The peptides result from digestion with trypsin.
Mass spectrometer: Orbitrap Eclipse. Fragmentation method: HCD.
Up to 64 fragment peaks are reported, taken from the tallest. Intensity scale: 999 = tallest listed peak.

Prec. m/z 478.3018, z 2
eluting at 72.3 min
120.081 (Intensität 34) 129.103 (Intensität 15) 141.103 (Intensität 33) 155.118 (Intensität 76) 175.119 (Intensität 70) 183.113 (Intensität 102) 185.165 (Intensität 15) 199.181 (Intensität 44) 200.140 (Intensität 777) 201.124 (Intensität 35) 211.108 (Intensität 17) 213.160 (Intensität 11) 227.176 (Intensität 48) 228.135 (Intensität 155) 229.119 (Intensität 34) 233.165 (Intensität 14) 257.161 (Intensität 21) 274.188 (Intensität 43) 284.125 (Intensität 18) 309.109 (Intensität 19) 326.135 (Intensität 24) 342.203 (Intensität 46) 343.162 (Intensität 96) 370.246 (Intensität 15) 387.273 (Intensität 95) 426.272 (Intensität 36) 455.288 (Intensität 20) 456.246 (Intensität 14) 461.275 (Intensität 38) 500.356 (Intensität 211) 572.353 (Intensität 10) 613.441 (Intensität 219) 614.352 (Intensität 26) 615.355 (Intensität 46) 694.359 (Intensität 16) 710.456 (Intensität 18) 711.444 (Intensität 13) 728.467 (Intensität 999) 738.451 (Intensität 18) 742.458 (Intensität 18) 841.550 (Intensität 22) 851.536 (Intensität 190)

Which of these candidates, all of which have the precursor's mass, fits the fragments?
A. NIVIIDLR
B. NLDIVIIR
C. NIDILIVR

Which one? C, NIDILIVR. Match counts for b and y ions: 4 for A, 8 for B and 10 for C.

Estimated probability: 0.99
Labelled peaks: 175.12 -> y1, 274.19 -> y2, 387.27 -> y3, 500.36 -> y4, 613.44 -> y5, 728.47 -> y6, 841.55 -> y7, 228.14 -> b2, 343.16 -> b3, 456.25 -> b4, 257.16 -> y2-NH3, 370.25 -> y3-NH3, 710.46 -> y6-H2O, 711.44 -> y6-NH3, 211.11 -> b2-NH3, 326.14 -> b3-NH3, 200.14 -> a2, 185.17 -> int(IV-CO), 199.18 -> int(IL-CO), 201.12 -> int(ID-CO), 213.16 -> int(IV), 227.18 -> int(IL), 229.12 -> int(ID), 342.20 -> int(IDI), 455.29 -> int(IDIL)